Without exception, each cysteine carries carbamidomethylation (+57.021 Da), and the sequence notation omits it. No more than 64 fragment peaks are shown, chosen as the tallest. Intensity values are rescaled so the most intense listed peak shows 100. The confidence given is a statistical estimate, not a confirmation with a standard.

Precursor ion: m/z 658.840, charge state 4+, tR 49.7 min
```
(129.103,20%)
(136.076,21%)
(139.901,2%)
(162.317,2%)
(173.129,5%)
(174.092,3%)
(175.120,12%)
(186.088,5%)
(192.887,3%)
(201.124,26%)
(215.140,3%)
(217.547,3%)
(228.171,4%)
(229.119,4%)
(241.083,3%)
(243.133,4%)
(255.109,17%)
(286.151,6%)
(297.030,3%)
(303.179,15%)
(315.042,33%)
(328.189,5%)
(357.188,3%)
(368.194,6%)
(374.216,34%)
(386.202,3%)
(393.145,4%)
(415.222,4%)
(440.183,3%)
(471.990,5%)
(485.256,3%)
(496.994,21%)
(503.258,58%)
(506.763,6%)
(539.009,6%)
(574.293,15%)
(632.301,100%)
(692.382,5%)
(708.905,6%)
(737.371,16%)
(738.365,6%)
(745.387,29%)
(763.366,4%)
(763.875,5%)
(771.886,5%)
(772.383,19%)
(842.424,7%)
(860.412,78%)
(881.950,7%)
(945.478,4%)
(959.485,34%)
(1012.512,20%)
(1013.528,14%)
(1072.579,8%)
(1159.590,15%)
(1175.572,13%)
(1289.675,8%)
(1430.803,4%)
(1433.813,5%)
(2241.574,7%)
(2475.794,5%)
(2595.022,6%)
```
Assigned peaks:
175.120 y1
303.179 y2
374.216 y3
503.258 y4
632.301 y5
745.387 y6
860.412 y7
959.485 y8
1072.579 y9
1159.590 y10
228.171 b2
1012.512 b9
506.763 b9 2+
1175.572 b10
737.371 b13 2+
286.151 y2-NH3
357.188 y3-NH3
771.886 b14-H2O 2+
772.383 b14-NH3 2+
173.129 int. SL-CO
186.088 int. NA
201.124 int. SL
215.140 int. IE-CO
229.119 int. DI
243.133 int. IE
328.189 int. LVD
386.202 int. INAS
415.222 int. SLVD
136.076 Y immonium
What it could be:
* VKLQNAENDYINASLVDIEEAQR (prob. 98%)
PTMs: none; Chemical formula: C112H182N32O41; Calculated mass: 2631.3140 Da; Matched intensity: 69%; Backbone bonds with an ion: 13 of 22; From protein: Tyrosine-protein phosphatase non-receptor type 2 (PTPN2, P17706); Precursor neutral mass: 2631.331 Da; Order not fixed by the main ion series: V1-K2, L3-D9, I11-A13

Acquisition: Organism(s): Homo sapiens. Proteins were cut into peptides with trypsin. The technique used to fragment the peptides was HCD.